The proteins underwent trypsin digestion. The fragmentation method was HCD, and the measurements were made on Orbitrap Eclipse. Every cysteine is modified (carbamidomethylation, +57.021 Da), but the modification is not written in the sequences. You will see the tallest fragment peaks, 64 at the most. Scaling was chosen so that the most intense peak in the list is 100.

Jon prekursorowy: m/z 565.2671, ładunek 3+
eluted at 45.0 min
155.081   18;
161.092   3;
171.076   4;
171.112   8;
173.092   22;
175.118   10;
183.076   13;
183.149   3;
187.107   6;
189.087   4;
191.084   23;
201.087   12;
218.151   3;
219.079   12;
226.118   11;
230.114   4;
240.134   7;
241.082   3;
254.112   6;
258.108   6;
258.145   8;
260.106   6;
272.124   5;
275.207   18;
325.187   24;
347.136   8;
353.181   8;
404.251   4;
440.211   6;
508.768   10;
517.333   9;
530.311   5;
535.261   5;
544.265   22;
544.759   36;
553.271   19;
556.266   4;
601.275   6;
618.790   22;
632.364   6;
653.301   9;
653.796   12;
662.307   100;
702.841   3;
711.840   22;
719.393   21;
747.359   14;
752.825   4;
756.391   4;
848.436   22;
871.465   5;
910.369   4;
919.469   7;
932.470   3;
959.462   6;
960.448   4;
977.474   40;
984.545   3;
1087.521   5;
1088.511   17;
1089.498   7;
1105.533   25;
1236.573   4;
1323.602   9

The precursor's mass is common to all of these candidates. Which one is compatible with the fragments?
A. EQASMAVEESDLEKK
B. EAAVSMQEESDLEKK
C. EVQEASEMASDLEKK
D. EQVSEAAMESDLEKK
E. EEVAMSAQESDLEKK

Option B: EAAVSMQEESDLEKK. The matched b and y ions number 8 for A, 17 for B, 5 for C, 7 for D and 6 for E.

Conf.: 99%
Annotation:
- 171.112: int AV
- 173.092: a2
- 183.076: b2-H2O
- 187.107: int VS
- 191.084: int SM-CO
- 201.087: b2
- 219.079: int SM
- 230.114: int QE-CO
- 240.134: int EK-H2O
- 254.112: b3-H2O
- 258.108: int QE
- 258.145: int EK
- 260.106: int MQ
- 272.124: b3
- 275.207: y2
- 347.136: int SMQ
- 353.181: b4-H2O
- 404.251: y3
- 440.211: b5-H2O
- 517.333: y4
- 544.265: y9-H2O++
- 544.759: y9-NH3++
- 553.271: y9++
- 618.790: y10++
- 632.364: y5
- 653.301: y11-H2O++
- 653.796: y11-NH3++
- 662.307: y11++
- 702.841: y12-H2O++
- 711.840: y12++
- 719.393: y6
- 747.359: y13++
- 848.436: y7
- 959.462: y8-H2O
- 960.448: y8-NH3
- 977.474: y8
- 1087.521: y9-H2O
- 1088.511: y9-NH3
- 1105.533: y9
- 1236.573: y10
- 1323.602: y11